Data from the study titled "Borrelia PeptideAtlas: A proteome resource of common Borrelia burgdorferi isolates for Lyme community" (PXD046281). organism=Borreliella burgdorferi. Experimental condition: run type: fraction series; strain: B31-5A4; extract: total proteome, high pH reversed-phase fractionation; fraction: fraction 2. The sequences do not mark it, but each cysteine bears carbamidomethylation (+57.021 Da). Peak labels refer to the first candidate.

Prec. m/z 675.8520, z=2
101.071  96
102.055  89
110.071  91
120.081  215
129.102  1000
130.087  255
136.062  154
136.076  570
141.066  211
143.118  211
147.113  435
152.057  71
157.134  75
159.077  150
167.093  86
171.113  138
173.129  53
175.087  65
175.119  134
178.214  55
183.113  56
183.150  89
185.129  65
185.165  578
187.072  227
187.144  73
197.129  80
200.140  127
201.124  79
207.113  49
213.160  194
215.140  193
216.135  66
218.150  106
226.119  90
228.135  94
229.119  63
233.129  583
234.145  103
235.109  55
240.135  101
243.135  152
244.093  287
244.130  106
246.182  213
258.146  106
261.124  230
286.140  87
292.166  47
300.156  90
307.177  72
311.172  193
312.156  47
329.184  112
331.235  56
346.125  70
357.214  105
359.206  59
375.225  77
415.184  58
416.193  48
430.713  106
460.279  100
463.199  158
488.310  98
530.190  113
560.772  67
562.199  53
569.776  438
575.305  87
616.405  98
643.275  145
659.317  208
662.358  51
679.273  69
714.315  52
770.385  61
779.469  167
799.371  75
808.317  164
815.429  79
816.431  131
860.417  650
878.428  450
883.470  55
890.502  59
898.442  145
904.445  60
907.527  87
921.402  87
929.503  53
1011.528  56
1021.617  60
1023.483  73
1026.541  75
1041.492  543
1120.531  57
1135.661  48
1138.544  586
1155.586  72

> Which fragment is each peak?
- y1, 147.113
- y2, 218.150
- y3, 331.235
- y4, 460.279
- y5, 575.305
- y7, 878.428
- y8, 1041.492
- y9, 1138.544
- y9^2+, 569.776
- b2, 213.160
- y1-H2O, 129.102
- y1-NH3, 130.087
- y2-H2O, 200.140
- y2-NH3, 201.124
- y7-H2O, 860.417
- y7-H2O^2+, 430.713
- y8-H2O, 1023.483
- y9-H2O, 1120.531
- y9-H2O^2+, 560.772
- a2, 185.165
- internal-TDE, 346.125
- internal-PYW(ox), 463.199
- internal-PYW(ox)TD, 679.273
- internal-PYW(ox)TDE, 808.317
- Imm-E, 102.055
- Imm-Y, 136.076

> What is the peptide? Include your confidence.
VIPYW(ox)TDEIAK
Match probability: 0.99

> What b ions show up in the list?
b2.